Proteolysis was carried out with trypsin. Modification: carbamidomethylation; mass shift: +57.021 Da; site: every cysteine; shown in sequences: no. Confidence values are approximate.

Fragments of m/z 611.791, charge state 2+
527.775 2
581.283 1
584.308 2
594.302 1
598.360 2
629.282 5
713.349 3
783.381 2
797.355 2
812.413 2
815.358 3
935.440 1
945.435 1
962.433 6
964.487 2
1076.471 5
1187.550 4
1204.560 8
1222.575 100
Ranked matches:
#1 EEVRDWFNK, probability 99%
Modifications: none; Chemical formula: C55H79N15O17; Share of listed intensity explained: 82%; Backbone bonds with an ion: 5 of 8; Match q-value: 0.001; Observed mass: 1221.567 Da; Residues whose order the peaks leave open: V3-D5
Fragment matches:
m/z 594.30: y(4)
m/z 629.28: b(5)
m/z 797.36: b(6)-H2O
m/z 815.36: b(6)
m/z 962.43: b(7)
m/z 964.49: y(7)
m/z 1076.47: b(8)
m/z 1222.58: precursor